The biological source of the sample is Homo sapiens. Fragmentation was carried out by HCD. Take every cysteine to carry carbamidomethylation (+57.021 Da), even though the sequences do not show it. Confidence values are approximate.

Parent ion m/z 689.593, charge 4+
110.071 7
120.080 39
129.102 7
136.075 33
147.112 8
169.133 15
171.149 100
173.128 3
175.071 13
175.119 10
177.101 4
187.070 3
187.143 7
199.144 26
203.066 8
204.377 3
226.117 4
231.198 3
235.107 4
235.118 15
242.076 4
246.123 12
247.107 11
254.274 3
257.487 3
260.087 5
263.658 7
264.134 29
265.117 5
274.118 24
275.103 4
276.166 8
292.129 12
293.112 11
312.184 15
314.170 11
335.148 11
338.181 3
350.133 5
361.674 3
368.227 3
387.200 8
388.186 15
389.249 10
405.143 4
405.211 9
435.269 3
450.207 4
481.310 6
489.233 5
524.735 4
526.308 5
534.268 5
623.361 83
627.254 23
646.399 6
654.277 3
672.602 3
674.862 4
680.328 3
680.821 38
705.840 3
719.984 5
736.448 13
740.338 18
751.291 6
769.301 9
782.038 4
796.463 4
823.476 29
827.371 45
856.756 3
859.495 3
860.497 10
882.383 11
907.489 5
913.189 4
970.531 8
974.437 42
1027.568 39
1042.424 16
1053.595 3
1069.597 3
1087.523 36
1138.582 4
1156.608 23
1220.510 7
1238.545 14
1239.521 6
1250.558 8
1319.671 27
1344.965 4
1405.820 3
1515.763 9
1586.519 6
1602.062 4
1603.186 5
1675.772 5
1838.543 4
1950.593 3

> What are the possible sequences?
VVDSGDGVTHICPVYEGFSLPHLTR
Match confidence: confident, 99%

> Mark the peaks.
110.071: imm(H), 120.080: imm(F), 136.075: imm(Y), 171.149: a2+, 175.071: internal DS-CO, 175.119: y1+, 187.070: internal EG, 199.144: b2+, 203.066: internal DS, 235.107: internal FS, 235.118: internal PH, 242.076: internal DSG-H2O, 260.087: internal DSG, 263.658: y4++, 265.117: internal YE-CO, 274.118: internal GFS-H2O, 275.103: internal YE-H2O, 276.166: y2+, 292.129: internal GFS, 293.112: internal YE, 312.184: y5++, 314.170: b3+, 338.181: internal VTH, 350.133: internal YEG, 389.249: y3+, 405.211: internal GFSL, 489.233: internal PVYE, 526.308: y4+, 623.361: y5+, 736.448: y6+, 823.476: y7+, 1027.568: y9+, 1156.608: y10+, 1319.671: y11+

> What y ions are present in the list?
y1, y2, y3, y4, y5, y6, y7, y9, y10 and y11.